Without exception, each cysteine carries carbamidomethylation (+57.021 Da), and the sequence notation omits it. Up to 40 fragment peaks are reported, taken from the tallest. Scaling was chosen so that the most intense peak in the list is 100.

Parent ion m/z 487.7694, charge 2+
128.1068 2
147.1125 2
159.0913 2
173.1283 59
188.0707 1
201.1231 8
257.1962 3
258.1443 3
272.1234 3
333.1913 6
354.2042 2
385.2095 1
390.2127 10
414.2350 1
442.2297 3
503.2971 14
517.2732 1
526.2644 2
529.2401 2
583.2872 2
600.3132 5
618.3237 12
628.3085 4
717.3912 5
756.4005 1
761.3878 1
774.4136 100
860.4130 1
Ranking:
1) SIGVDLGWK - almost certain, 99%
Modifications: none
Chemical formula: C45H71N11O13
Theoretical neutral mass: 973.5233 Da
Precursor mass error: +1.0 ppm
Bond coverage: 7 of 8
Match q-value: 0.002
Observed mass: 973.524 Da
Residues whose order the peaks leave open: S1-I2
Matched peaks: {"y1": 147.1125, "imm(W)": 159.0913, "a2": 173.1283, "b2": 201.1231, "b3": 258.1443, "internal GVD": 272.1234, "y2": 333.1913, "internal IGVD": 385.2095, "y3": 390.2127, "y4": 503.2971, "y5-H2O": 600.3132, "y5": 618.3237, "y6": 717.3912, "y7-H2O": 756.4005, "y7": 774.4136}

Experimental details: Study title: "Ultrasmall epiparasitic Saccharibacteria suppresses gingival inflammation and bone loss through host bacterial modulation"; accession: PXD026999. The sample was obtained from Schaalia odontolytica. The study asks how association with the ultrasmall epibiont Saccharibacteria (TM7) changes its host bacterium Schaalia odontolytica XH001 and its ability to induce periodontal inflammation. Cell wall proteomes of XH001 cultures with and without the TM7 epibiont (5 biological replicates each) were compared by nanoLC-MS/MS. Cells grown 24 h in BHI; SDS boiling, freeze-thaw and washes to purify cell walls; mutanolysin release of cell wall proteins; FASP trypsin digestion; C18 cleanup; nanoLC-MS/MS on Orbitrap Fusion. Sample details: material: cell wall; medium: brain heart infusion (BHI) broth; time: 24 h growth; extract: mutanolysin-released cell wall proteins. The protease used was trypsin. The peptides were measured on Orbitrap Fusion.